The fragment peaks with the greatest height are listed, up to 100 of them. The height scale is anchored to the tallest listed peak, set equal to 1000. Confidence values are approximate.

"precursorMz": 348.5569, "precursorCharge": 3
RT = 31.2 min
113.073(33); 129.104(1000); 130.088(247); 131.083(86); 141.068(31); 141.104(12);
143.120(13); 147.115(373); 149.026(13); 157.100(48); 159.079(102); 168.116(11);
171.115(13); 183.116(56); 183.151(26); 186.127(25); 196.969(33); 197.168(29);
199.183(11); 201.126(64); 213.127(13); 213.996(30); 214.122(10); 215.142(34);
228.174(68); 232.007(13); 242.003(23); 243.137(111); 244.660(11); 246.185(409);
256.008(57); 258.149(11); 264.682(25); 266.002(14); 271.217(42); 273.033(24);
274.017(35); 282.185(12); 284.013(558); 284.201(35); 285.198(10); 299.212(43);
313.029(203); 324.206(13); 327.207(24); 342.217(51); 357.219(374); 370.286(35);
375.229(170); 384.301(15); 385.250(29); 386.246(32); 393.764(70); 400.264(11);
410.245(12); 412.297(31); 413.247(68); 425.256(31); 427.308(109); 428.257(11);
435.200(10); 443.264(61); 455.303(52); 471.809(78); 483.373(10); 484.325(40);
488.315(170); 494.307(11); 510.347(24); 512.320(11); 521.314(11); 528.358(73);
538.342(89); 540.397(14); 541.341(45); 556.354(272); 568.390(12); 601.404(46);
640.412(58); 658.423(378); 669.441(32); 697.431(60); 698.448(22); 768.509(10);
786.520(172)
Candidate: TRKGLIEVK, 0.90
Modifications: none
Precursor mass error: -1.0 ppm
Cleavages seen: 8 of 8
Precursor neutral mass: 1042.649 Da
Assigned peaks:
  129.10 y1-H2O+
  130.09 y1-NH3+
  143.12 internal GL-CO
  147.12 y1+
  171.12 internal GL
  186.13 internal KG
  215.14 internal IE-CO
  228.17 y2-H2O+
  243.14 internal IE
  244.66 y4++
  246.19 y2+
  284.20 internal GLI
  299.21 internal KGL
  357.22 y3-H2O+
  375.23 y3+
  385.25 y7-NH3++
  393.76 y7++
  412.30 internal KGLI
  413.25 internal GLIE
  471.81 y8++
  488.32 y4+
  601.40 y5+
  640.41 y6-H2O+
  658.42 y6+
  669.44 b6+
  768.51 y7-H2O+
  786.52 y7+

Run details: Taxonomy: Homo sapiens. Precursor fragmentation: HCD.